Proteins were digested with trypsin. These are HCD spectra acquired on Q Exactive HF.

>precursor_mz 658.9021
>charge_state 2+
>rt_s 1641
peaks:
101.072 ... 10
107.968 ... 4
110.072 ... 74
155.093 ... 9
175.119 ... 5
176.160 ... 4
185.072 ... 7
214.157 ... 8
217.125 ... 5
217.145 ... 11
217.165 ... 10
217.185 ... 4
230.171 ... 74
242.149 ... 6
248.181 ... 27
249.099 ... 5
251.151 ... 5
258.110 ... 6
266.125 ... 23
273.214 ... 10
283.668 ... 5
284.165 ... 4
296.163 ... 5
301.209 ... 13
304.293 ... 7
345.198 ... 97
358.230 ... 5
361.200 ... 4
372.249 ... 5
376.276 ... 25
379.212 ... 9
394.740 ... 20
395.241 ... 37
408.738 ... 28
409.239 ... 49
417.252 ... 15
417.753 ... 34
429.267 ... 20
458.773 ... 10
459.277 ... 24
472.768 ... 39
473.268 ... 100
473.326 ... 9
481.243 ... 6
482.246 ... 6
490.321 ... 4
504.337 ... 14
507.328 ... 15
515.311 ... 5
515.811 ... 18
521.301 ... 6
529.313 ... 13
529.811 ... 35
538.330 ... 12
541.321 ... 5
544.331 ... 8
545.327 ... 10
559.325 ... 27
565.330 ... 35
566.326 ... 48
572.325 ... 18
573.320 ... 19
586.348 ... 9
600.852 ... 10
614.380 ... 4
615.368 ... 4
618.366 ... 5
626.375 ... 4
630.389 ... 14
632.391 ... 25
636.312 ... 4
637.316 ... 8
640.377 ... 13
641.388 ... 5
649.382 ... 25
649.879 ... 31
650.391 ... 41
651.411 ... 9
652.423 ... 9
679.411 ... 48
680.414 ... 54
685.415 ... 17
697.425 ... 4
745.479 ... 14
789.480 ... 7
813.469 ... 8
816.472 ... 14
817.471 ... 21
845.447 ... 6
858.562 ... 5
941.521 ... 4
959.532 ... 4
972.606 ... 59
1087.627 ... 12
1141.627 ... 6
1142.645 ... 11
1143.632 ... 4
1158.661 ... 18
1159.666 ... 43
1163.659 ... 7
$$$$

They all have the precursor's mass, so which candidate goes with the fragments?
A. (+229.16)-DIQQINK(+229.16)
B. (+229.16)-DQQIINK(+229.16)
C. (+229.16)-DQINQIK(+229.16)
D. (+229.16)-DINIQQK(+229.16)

Option D, (+229.16)-DINIQQK(+229.16). Match counts for b and y ions: 6 for A, 5 for B, 5 for C and 10 for D.

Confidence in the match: secure
Fragment annotation: y1 (376.28), y2 (504.34), y3 (632.39), y4 (745.48), y6 (972.61), b1 (345.20), b3 (572.33), b4 (685.42), b5 (813.47), b6 (941.52), y3-18 (614.38), y3-17 (615.37), a3 (544.33), parent-17(2+) (650.39), immonium Q (101.07), tag ion (230.17)